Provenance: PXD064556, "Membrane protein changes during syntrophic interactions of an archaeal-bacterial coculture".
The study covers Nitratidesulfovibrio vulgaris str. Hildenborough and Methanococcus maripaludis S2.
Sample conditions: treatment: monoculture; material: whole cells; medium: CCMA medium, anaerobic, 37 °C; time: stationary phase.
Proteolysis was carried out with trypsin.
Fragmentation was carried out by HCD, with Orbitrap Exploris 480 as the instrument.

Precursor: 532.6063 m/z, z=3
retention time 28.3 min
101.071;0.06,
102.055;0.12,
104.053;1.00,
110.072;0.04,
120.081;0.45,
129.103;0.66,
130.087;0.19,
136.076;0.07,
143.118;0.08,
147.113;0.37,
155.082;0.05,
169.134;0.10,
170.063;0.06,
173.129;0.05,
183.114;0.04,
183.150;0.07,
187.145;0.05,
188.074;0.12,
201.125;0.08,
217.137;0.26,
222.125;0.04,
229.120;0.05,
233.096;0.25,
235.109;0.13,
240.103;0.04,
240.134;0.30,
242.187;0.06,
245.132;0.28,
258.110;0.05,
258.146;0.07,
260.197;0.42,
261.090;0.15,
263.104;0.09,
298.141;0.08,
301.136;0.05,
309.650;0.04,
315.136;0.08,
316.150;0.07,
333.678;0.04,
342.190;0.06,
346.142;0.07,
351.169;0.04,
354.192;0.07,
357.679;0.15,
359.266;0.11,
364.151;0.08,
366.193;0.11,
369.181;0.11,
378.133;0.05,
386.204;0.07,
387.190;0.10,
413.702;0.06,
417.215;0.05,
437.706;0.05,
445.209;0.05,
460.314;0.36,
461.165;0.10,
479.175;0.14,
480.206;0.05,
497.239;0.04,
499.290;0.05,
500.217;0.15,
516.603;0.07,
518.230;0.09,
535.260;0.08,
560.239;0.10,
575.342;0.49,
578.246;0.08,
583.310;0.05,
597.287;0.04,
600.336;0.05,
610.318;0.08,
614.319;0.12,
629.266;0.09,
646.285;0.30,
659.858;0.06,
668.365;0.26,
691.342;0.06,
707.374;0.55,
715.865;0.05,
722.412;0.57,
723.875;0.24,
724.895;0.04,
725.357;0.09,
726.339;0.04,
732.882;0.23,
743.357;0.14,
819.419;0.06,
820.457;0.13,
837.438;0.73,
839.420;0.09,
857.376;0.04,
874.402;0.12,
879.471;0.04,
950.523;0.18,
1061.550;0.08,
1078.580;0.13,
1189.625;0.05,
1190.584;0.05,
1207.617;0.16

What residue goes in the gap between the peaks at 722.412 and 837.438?
A gap of 115.026 fits aspartate (D), residue mass 115.027.

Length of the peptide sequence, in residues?
Number of residues: 13.

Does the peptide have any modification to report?
None to report.

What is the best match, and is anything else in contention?
MEKEQLDFDTVLK
Match probability: 99%

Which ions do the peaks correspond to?
101.071 -> immonium Q, 102.055 -> immonium E, 104.053 -> immonium M, 120.081 -> immonium F, 129.103 -> y1-18, 130.087 -> y1-17, 147.113 -> y1, 173.129 -> internal TV-28, 183.114 -> internal TV-18, 201.125 -> internal TV, 229.120 -> internal LD, 233.096 -> a2, 235.109 -> internal DF-28, 240.134 -> internal EK-18, 242.187 -> y2-18, 258.110 -> internal EQ, 258.146 -> internal EK, 260.197 -> y2, 261.090 -> b2, 263.104 -> internal DF, 298.141 -> internal DTV-18, 315.136 -> b5-17^2, 316.150 -> internal DTV, 346.142 -> internal FDT-18, 359.266 -> y3, 364.151 -> internal FDT, 369.181 -> internal EKE-18, 378.133 -> internal DFD, 386.204 -> internal KEQ, 387.190 -> internal EKE, 437.706 -> b7^2, 460.314 -> y4, 479.175 -> internal DFDT, 499.290 -> internal KEQL, 500.217 -> b4-18, 518.230 -> b4, 560.239 -> b9-17^2, 575.342 -> y5, 629.266 -> b5-17, 646.285 -> b5, 659.858 -> y11-17^2, 668.365 -> y11^2, 722.412 -> y6, 723.875 -> y12-18^2, 725.357 -> b12^2, 732.882 -> y12^2, 819.419 -> y7-18, 837.438 -> y7, 857.376 -> b7-17, 874.402 -> b7, 950.523 -> y8, 1061.550 -> y9-17, 1078.580 -> y9, 1189.625 -> y10-18, 1207.617 -> y10

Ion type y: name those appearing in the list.
y1, y2, y3, y4, y5, y6, y7, y8, y9, y10, y11 and y12.

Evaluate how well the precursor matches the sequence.
Referenced to the computed m/z of 532.6044, the error is +3.6 ppm.

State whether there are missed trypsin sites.
Yes, 1: after K3.